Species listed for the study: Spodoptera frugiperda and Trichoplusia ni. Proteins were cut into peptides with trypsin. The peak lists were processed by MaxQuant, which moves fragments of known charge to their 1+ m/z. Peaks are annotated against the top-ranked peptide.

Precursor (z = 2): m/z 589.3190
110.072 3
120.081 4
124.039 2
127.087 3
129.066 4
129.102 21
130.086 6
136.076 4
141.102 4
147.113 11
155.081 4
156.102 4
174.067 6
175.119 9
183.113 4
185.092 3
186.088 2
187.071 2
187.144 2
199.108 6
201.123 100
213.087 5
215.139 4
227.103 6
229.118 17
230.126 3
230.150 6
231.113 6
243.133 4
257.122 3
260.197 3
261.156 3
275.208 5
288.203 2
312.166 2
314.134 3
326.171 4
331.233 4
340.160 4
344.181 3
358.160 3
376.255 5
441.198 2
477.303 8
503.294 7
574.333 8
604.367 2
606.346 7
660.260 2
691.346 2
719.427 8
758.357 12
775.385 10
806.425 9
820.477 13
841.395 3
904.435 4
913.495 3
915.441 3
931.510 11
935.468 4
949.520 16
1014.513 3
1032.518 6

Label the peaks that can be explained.
147.113 (y1), 275.208 (y2), 376.255 (y3), 477.303 (y4), 606.346 (y5), 719.427 (y6), 820.477 (y7), 949.520 (y8), 229.118 (b2), 358.160 (b3), 129.102 (y1-H2O), 130.086 (y1-NH3), 931.510 (y8-H2O), 441.198 (b4-H2O), 201.123 (a2), 187.144 (internal TL-CO), 215.139 (internal TL), 230.150 (internal TK), 243.133 (internal IE), 326.171 (internal IET-H2O), 344.181 (internal IET)

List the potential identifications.
DIETLETTKK (firm, 99%)

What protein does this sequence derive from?
LOW QUALITY PROTEIN: rootletin-like (LOC118265867, A0A9R0CZM8, Spodoptera frugiperda), residues 766 to 775; it is shared, with other genes numbering 1.

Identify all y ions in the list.
y1, y2, y3, y4, y5, y6, y7 and y8.

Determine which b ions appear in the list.
b2 and b3.

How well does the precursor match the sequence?
The theoretical m/z is 589.3192, which gives an error of -0.3 ppm.